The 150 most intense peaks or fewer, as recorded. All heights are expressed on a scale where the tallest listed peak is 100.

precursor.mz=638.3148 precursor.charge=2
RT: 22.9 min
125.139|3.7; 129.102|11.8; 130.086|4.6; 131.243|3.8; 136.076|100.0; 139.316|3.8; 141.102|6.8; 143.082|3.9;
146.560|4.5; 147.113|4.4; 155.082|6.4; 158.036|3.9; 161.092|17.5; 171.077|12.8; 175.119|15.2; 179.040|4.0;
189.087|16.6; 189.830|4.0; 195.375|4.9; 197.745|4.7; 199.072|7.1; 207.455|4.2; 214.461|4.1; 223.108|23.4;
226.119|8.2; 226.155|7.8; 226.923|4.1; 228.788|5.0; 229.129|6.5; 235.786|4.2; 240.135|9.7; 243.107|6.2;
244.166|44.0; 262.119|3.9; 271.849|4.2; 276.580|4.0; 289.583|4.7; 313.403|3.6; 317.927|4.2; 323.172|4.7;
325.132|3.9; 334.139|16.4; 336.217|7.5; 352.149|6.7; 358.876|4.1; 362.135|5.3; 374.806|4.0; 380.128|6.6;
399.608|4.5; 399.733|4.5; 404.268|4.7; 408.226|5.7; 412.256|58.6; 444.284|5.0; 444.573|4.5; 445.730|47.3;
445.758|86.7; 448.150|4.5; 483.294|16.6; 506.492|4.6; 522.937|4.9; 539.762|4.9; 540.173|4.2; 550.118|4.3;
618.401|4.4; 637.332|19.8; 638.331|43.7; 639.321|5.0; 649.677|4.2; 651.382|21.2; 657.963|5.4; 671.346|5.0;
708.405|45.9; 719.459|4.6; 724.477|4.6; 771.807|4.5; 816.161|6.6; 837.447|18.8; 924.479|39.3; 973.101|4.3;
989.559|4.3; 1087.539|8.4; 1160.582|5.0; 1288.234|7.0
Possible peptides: {"TSYSEGPAAPAPK": "99%"}
Formula: C56H86N14O20 | Calculated monoisotopic mass: 1274.6143 Da | Mass error: +0.6 ppm | Protein match: LIM domain-binding protein 3 (LDB3, O75112) | Precursor neutral mass: 1274.615 Da | Residues the ladder does not order: T1-S2, P7-A8, P10-A11
Peak identities:
* 129.10 = y1-H2O
* 130.09 = y1-NH3
* 136.08 = immonium Y
* 143.08 = internal-AA
* 147.11 = y1
* 155.08 = internal-GP
* 161.09 = a2
* 171.08 = b2-H2O
* 189.09 = b2
* 226.12 = internal-GPA
* 226.16 = y2-H2O
* 240.14 = internal-PAA
* 244.17 = y2
* 334.14 = b3-H2O
* 352.15 = b3
* 408.23 = internal-PAAPA
* 412.26 = y4
* 483.29 = y5
* 651.38 = y7
* 708.41 = y8
* 837.45 = y9
* 924.48 = y10
* 1087.54 = y11

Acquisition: The sample was obtained from Homo sapiens. The experiment used HCD for fragmentation.